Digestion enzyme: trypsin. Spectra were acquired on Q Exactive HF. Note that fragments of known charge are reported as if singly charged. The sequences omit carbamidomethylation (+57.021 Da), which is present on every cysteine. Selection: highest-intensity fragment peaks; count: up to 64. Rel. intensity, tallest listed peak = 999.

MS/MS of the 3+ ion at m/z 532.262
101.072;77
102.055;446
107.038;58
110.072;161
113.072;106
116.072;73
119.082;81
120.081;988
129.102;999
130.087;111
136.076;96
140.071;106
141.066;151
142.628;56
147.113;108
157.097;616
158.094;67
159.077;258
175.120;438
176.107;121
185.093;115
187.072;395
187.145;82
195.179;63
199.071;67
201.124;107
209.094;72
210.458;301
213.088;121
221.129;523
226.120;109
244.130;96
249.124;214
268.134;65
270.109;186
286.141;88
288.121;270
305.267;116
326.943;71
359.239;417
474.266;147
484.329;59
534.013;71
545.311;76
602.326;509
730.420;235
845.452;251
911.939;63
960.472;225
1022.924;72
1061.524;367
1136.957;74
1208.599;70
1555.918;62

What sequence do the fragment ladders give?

The precursor, m/z 532.262 with charge state 3+, has neutral mass 1593.764 Da.

y ladder, read from the C-terminal end, beginning with water plus a proton (19.018):
y1 175.120: +156.102 = R
y3 359.239: +184.119 = a mass that would fit A + L/I
y4 474.266: +115.027 = D
y5 545.311: +71.045 = A
y6 602.326: +57.015 = G
y7 730.420: +128.094 = K
y8 845.452: +115.032 = D
y9 960.472: +115.020 = D
y10 1061.524: +101.052 = T
y11 1208.599: +147.075 = F
Intact peptide (MH+) less the final y ion: 386.17 = a gap of unknown composition

b fragments, read from the N-terminus, starting with one proton (1.007):
b(n) 157.097: +156.090 = a mass that would fit R, or G + V
b(n) 286.141: +129.044 = E

The complement of y 1208.599 lies 101.04 from b 286.141: T

The steps fix {156.090}ETFTDDKGAD{184.119}R, where a mass stands for residues that they leave open.

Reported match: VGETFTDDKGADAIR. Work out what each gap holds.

156.090: VG, 156.090 by calculation
184.119: AI, 184.121 by calculation
Calculated mass 1593.763 Da; observed 1593.764 Da.

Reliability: confident, 99%
Identified fragments: a2 (129.102), immonium F (120.081), b2 (157.097), internal TF-CO (221.129), y6 (602.326), immonium E (102.055), y1 (175.120), y3 (359.239), internal GE (187.072), y10 (1061.524), internal GET (288.121), internal GE-CO (159.077), y8 (845.452), y7 (730.420), y9 (960.472), internal TF (249.124), internal GET-H2O (270.109), y4 (474.266), internal DK (244.130), b3 (286.141), y5 (545.311), y11 (1208.599), y1-NH3 (158.094), b3-H2O (268.134)